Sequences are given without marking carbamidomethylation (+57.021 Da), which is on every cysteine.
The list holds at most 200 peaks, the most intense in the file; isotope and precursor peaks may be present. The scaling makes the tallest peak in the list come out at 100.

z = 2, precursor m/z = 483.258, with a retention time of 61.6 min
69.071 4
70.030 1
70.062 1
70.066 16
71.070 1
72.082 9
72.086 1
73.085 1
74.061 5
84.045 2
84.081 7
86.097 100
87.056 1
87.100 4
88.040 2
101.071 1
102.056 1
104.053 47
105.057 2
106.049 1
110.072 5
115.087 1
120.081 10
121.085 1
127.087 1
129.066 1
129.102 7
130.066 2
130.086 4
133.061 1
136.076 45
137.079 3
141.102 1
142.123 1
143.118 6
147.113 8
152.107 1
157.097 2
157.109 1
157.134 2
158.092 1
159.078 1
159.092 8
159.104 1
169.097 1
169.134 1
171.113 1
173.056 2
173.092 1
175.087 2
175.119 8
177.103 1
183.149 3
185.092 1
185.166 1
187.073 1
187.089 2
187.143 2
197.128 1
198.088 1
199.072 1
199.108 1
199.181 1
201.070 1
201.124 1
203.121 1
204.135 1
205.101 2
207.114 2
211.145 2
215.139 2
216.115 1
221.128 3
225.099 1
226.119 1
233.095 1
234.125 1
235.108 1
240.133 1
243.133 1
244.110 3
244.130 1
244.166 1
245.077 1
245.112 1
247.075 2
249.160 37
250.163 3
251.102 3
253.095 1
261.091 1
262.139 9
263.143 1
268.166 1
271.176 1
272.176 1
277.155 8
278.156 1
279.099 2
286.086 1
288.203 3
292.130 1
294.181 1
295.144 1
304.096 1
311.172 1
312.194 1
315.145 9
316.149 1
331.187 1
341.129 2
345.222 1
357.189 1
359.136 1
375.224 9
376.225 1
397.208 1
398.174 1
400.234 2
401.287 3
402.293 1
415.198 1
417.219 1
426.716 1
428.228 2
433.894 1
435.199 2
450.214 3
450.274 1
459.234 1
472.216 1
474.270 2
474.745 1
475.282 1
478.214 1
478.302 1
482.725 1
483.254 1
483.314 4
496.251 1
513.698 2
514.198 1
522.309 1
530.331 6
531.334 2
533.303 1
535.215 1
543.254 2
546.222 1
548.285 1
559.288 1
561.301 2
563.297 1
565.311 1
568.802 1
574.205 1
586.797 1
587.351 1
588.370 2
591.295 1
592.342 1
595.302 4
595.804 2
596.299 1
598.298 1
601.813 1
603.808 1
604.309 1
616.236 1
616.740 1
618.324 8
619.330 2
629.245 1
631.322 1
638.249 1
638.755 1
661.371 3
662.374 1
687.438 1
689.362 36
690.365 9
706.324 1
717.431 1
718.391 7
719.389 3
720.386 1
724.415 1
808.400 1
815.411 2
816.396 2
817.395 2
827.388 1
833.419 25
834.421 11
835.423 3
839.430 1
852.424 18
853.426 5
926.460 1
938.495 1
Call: IYAGWLDK (99%)
Mods: none; Chemical formula: C47H68N10O12; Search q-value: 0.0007; Observed mass: 964.501 Da
Matched peaks: 86.10 -> imm L/I, 136.08 -> imm Y, 249.16 -> a2, 689.36 -> y6, 852.42 -> y7, 315.15 -> int AGW, 262.14 -> y2, 690.37 -> y6 iso1, 375.22 -> y3, 618.32 -> y5, 159.09 -> imm W, 277.16 -> b2, 147.11 -> y1, 129.10 -> y1-18, 84.08 -> imm K-17, 853.43 -> y7 iso1, 130.09 -> y1-17, 87.10 -> imm L/I iso1, 250.16 -> a2 iso1, 244.11 -> int GW, 137.08 -> imm Y iso1, 428.23 -> int AGWL, 561.30 -> y4, 619.33 -> y5 iso1, 207.11 -> int YA-28, 88.04 -> imm D, 415.20 -> int WLD, 101.07 -> int AG-28, 563.30 -> a5, 235.11 -> int YA, 244.13 -> y2-18, 129.07 -> int AG, 263.14 -> y2 iso1, 591.30 -> b5, 426.72 -> y7^2, 474.75 -> precursor-17^2, 292.13 -> int YAG, 278.16 -> b2 iso1, 376.23 -> y3 iso1, 216.12 -> int GW-28, 472.22 -> int GWLD, 357.19 -> int GWL, 316.15 -> int AGW iso1

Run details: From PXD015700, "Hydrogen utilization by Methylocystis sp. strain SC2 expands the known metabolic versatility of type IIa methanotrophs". The material is from Methylocystis hydrogenophila. Conditions of this sample: strain: SC2; material: cells. The digestion used trypsin. The data come from Q Exactive.